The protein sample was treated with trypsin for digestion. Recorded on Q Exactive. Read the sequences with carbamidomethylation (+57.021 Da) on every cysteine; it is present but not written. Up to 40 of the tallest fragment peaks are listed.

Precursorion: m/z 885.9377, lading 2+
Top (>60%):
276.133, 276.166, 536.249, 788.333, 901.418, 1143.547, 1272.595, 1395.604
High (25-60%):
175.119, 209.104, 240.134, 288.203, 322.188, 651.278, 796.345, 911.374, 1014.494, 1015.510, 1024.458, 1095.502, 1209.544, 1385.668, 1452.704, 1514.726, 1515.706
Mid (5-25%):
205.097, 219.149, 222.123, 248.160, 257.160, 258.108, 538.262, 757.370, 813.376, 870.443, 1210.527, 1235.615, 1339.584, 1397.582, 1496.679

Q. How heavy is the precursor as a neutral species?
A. The value is 1769.861 Da, the product of (m/z − 1.00728) and 2.

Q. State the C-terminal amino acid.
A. Arginine, symbol R.

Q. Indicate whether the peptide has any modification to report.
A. No reportable modification.

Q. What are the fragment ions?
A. y1 +R at 175.12, y2 +T at 276.17, y4 +ME at 536.25, y5 +D at 651.28, y6 +H at 788.33, y7 +L at 901.42, y8 +I at 1014.49, y9 +E at 1143.55, y10 +E at 1272.60, y11 +L at 1385.67, y12 +E at 1514.73, b2 +KQ at 257.16, b6 at 757.37, b7 +I at 870.44, b10 +LHD at 1235.62, y12-H2O at 1496.68, y13-NH3²⁺ at 813.38, b2-NH3 at 240.13, internal QE at 258.11

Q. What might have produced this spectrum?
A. {"KQELEEILHDMETR": 0.99}